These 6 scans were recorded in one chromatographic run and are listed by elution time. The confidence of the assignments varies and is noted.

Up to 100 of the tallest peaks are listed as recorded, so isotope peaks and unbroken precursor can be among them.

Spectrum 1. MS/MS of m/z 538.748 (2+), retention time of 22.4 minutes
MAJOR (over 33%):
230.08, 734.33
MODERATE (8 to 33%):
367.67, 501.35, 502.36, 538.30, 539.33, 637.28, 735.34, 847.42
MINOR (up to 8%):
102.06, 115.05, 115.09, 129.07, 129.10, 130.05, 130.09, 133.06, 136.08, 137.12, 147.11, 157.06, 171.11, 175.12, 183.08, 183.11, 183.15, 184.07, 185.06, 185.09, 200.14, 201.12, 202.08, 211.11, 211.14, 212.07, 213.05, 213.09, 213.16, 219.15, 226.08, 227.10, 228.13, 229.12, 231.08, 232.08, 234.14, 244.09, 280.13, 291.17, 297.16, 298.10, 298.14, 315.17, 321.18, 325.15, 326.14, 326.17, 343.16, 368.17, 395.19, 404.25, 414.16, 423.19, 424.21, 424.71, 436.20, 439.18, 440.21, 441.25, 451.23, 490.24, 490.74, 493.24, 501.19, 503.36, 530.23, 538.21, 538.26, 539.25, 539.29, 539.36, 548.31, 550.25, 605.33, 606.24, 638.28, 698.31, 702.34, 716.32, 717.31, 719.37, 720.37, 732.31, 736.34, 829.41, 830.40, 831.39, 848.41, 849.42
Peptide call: NN[+0.9840]LPSNDSSK
Certainty: tentative, 60%
Competing matches: N[+0.9840]NLPSNDSSK [speculative, 35%]
Protein match: Nucleolar transcription factor 1 (UBTF, P17480) | Protein positions: 36-45
Explained peaks (top candidate): 129.10 (y1-H2O), 130.09 (y1-NH3), 147.11 (y1), 183.15 (internal LP-CO), 185.09 (internal PS), 201.12 (internal N[+0.9840]L-CO), 202.08 (a2), 211.14 (internal LP), 212.07 (b2-H2O), 213.05 (b2-NH3), 229.12 (internal N[+0.9840]L), 230.08 (b2), 231.08 (b2 iso1), 232.08 (b2 iso2), 234.14 (y2), 315.17 (a3), 321.18 (y3), 325.15 (b3-H2O), 326.14 (b3-NH3), 326.17 (internal N[+0.9840]LP), 343.16 (b3), 367.67 (y7++), 368.17 (y7++ iso1), 414.16 (internal PSND), 424.21 (y8++), 424.71 (y8++ iso1), 436.20 (y4), 440.21 (b4), 501.19 (internal PSNDS), 530.23 (precursor-NH3++), 550.25 (y5), 637.28 (y6), 638.28 (y6 iso1), 716.32 (y7-H2O), 734.33 (y7), 735.34 (y7 iso1), 736.34 (y7 iso2), 829.41 (y8-H2O), 847.42 (y8), 848.41 (y8 iso1), 849.42 (y8 iso2)

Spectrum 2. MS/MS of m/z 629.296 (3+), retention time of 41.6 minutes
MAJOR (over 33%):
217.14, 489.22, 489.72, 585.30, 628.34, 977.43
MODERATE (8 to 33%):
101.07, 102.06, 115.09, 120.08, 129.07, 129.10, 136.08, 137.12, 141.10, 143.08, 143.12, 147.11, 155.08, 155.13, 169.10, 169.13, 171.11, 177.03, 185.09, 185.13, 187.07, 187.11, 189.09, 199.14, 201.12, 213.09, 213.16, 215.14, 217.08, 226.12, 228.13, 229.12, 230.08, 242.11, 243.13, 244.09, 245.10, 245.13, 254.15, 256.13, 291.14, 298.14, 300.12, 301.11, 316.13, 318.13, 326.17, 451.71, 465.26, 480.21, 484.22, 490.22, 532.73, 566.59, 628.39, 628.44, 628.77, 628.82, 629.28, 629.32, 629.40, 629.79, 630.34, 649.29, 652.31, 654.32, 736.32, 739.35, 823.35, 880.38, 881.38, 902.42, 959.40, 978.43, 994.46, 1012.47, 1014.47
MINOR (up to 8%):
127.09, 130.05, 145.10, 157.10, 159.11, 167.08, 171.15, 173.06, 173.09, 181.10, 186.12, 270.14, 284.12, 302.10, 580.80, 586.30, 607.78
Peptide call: AVPM[+15.9949]APAPASPGSSNDSSAR
Certainty: good, 90%
Formula: C76H124N24O30S | Share of listed intensity explained: 26% | Protein match: Microtubule-associated protein 1S (MAP1S, Q66K74) | Protein positions: 750-769 | Order taken from the database: A1-V2, P3-A7, P8-A9, N15-R20
Explained peaks: 143.12 (a2), 171.11 (b2), 242.11 (internal SPG), 256.13 (internal PAS), 316.13 (internal PM[+15.9949]A), 480.21 (y10-H2O++), 484.22 (internal PM[+15.9949]APA), 489.22 (y10++), 489.72 (y10++ iso1), 490.22 (y10++ iso2), 532.73 (y11++), 607.78 (y13-H2O++), 649.29 (y6), 654.32 (b7), 736.32 (y7), 823.35 (y8), 880.38 (y9), 881.38 (y9 iso1), 977.43 (y10), 978.43 (y10 iso1)

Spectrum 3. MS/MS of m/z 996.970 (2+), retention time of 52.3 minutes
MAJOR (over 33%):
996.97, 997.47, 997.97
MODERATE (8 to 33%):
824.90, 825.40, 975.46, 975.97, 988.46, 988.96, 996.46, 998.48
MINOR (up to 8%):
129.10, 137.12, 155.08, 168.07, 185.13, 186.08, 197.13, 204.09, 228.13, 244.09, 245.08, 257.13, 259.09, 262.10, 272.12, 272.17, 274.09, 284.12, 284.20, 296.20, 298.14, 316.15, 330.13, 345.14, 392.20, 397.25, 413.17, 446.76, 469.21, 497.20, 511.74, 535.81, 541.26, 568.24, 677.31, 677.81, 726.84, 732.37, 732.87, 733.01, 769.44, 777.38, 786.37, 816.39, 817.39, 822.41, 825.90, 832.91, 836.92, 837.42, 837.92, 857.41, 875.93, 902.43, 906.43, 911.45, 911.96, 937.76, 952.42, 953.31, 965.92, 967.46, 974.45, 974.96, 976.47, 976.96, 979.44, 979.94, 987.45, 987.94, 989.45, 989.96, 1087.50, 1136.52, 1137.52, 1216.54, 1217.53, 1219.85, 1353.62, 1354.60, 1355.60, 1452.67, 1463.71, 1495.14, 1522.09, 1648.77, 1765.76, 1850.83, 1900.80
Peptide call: [+43.0058]-EATPVVHETEPESGSQPR
Certainty: good, 90%
Formula: C82H129N25O33 | Share of listed intensity explained: 69% | Protein match: Protein PRRC2C (PRRC2C, Q9Y520) | Protein positions: 639-656 | Order taken from the database: E1-A2, P4-V5, T9-E10, P11-Q16, P17-R18
Explained peaks: 244.09 (b2), 272.17 (y2), 296.20 (internal PVV), 345.14 (b3), 397.25 (internal TPVV), 497.20 (internal HETE), 541.26 (b5), 677.31 (y12++), 677.81 (y12++ iso1), 726.84 (y13++), 777.38 (b7), 816.39 (y15-NH3++), 824.90 (y15++), 825.40 (y15++ iso1), 825.90 (y15++ iso2), 857.41 (y8), 902.43 (y17-NH3++), 906.43 (b8), 988.46 (precursor-NH3++), 988.96 (precursor-NH3++ iso1), 989.45 (precursor-NH3++ iso2), 989.96 (precursor-NH3++ iso3), 996.97 (precursor++), 997.47 (precursor++ iso1), 997.97 (precursor++ iso2), 998.48 (precursor++ iso3), 1087.50 (y10), 1136.52 (b10), 1137.52 (b10 iso1), 1216.54 (y11), 1353.62 (y12), 1452.67 (y13), 1648.77 (y15)

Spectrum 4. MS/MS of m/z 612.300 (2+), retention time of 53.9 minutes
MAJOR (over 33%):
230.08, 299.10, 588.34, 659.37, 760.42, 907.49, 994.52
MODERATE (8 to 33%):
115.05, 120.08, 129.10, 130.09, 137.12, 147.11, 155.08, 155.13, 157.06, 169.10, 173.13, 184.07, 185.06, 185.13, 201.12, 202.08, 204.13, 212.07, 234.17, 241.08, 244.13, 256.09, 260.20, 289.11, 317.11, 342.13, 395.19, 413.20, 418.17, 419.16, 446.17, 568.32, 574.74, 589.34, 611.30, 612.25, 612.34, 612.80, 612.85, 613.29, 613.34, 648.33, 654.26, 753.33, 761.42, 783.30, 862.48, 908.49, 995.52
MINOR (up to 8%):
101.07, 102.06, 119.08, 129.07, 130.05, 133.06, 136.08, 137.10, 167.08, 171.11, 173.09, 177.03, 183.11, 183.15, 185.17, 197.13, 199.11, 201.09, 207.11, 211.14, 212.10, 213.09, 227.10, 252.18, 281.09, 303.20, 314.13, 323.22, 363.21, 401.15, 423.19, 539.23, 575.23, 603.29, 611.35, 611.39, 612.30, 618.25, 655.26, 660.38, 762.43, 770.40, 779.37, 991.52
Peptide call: N[+0.9840]NSFTAPSTVGK
Certainty: fair, 70%
Competing matches: NN[+0.9840]SFTAPSTVGK [speculative, 30%]
Protein match: Poly(A)-specific ribonuclease PARN (PARN, O95453) | Protein positions: 555-566
Explained peaks (top candidate): 120.08 (imm. F), 129.10 (y1-H2O), 130.09 (y1-NH3), 147.11 (y1), 155.08 (internal TA-H2O), 169.10 (internal AP), 173.09 (internal TA), 173.13 (internal TV-CO), 183.11 (internal TV-H2O), 201.12 (internal TV), 202.08 (a2), 204.13 (y2), 212.07 (b2-H2O), 230.08 (b2), 289.11 (a3), 299.10 (b3-H2O), 303.20 (y3), 317.11 (b3), 446.17 (b4-H2O), 588.34 (y6), 589.34 (y6 iso1), 603.29 (precursor-H2O++), 612.30 (precursor++), 618.25 (b6-H2O), 659.37 (y7), 660.38 (y7 iso1), 760.42 (y8), 761.42 (y8 iso1), 762.43 (y8 iso2), 907.49 (y9), 908.49 (y9 iso1), 994.52 (y10), 995.52 (y10 iso1)

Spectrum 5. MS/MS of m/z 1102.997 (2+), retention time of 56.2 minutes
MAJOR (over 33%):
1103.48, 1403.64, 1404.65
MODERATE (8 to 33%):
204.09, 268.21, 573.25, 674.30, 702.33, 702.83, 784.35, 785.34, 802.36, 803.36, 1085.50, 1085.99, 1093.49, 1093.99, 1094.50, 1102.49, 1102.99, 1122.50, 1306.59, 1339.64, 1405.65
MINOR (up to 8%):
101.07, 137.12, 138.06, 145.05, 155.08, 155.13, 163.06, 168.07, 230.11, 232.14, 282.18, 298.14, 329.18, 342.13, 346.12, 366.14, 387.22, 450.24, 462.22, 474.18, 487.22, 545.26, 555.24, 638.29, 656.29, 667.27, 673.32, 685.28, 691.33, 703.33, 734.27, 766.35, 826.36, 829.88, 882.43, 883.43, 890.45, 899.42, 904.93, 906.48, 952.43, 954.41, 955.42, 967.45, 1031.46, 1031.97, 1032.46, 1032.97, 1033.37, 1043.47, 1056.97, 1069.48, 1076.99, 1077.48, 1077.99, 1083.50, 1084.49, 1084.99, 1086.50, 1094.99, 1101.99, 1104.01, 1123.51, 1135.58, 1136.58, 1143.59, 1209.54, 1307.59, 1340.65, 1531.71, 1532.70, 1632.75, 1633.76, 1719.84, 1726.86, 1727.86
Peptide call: VSEEQTQPPSPAGAGMSTAM[+15.9949]GR
Certainty: good, 90%
Competing matches: VSEEQTQPPSPAGAGM[+15.9949]STAMGR [speculative, 10%]
Formula: C88H145N27O35S2 | Share of listed intensity explained: 58% | Protein match: Gamma-interferon-inducible protein 16 (IFI16, Q16666) | Protein positions: 144-165 | Order taken from the database: V1-Q5, P11-A12, G13-A14, G15-M16, S17-M20, G21-R22
Explained peaks (top candidate): 101.07 (imm. Q), 230.11 (internal QT), 232.14 (y2), 298.14 (b3-H2O), 346.12 (internal SEE), 450.24 (internal PPSPA), 474.18 (internal SEEQ), 487.22 (internal EQTQ), 545.26 (a5), 555.24 (b5-H2O), 573.25 (b5), 638.29 (y6), 656.29 (b6-H2O), 674.30 (b6), 702.33 (y15++), 702.83 (y15++ iso1), 766.35 (y16++), 784.35 (b7-H2O), 785.34 (b7-NH3), 802.36 (b7), 803.36 (b7 iso1), 826.36 (y8), 899.42 (b8), 954.41 (y10), 955.42 (y10 iso1), 1083.50 (b10), 1122.50 (y12), 1123.51 (y12 iso1), 1209.54 (y13), 1306.59 (y14), 1307.59 (y14 iso1), 1339.64 (y15-CH4SO), 1340.65 (y15-CH4SO iso1), 1403.64 (y15), 1404.65 (y15 iso1), 1405.65 (y15 iso2), 1531.71 (y16), 1532.70 (y16 iso1), 1632.75 (y17), 1633.76 (y17 iso1)

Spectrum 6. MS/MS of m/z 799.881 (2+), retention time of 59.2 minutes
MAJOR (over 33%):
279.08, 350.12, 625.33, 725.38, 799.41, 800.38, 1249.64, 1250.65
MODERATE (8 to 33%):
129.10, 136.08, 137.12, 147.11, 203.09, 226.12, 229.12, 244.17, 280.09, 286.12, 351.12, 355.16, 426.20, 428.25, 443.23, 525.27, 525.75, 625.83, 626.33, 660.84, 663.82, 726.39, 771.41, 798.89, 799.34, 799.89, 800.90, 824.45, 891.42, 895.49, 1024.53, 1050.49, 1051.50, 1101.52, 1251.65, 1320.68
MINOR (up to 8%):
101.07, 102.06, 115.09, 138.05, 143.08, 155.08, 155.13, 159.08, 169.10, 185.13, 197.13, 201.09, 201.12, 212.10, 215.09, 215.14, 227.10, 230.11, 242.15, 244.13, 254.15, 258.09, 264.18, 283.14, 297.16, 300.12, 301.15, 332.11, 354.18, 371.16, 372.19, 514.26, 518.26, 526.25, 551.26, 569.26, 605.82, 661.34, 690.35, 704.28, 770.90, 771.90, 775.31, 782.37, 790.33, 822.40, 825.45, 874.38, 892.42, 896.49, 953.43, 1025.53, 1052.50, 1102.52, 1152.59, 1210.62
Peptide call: M[+15.9949]MAPQEAVPAEPSPK
Certainty: tentative, 50%
Competing matches: MM[+15.9949]APQEAVPAEPSPK [tentative, 50%]
Protein match: Zinc finger protein 574 (ZNF574, Q6ZN55) | Protein positions: 101-115
Explained peaks (top candidate): 101.07 (imm. Q), 102.06 (imm. E), 129.10 (y1-H2O), 147.11 (y1), 169.10 (internal AP), 197.13 (internal VP), 201.09 (internal EA), 203.09 (internal MA), 215.09 (b2-CH4SO), 226.12 (internal PQ), 227.10 (internal EP), 244.17 (y2), 279.08 (b2), 280.09 (b2 iso1), 286.12 (b3-CH4SO), 297.16 (internal APQ), 332.11 (b3-H2O), 350.12 (b3), 351.12 (b3 iso1), 355.16 (internal PQE), 426.20 (internal APQE), 428.25 (y4), 525.27 (internal PQEAV), 625.33 (y12++), 625.83 (y12++ iso1), 626.33 (y12++ iso2), 660.84 (y13++), 661.34 (y13++ iso1), 704.28 (b6), 725.38 (y7), 726.39 (y7 iso1), 775.31 (b7), 824.45 (y8), 825.45 (y8 iso1), 874.38 (b8), 895.49 (y9), 896.49 (y9 iso1), 1024.53 (y10), 1025.53 (y10 iso1), 1152.59 (y11), 1249.64 (y12), 1250.65 (y12 iso1), 1251.65 (y12 iso2), 1320.68 (y13)

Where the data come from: The analysed material came from Homo sapiens. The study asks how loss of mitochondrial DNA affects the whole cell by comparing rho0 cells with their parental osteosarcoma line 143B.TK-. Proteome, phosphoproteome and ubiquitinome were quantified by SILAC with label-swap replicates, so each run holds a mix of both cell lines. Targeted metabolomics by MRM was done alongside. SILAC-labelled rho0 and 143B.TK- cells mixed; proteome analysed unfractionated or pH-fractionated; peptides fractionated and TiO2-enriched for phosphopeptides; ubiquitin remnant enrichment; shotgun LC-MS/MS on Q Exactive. Sample conditions: material: cells; strain: 143B.TK- and its rho0 derivative (mixed); method: SILAC labelling, Q Exactive; silac mix: rho0 cells versus parental 143B.TK- cells. Digestion of the proteins employed trypsin. Precursors were fragmented using HCD.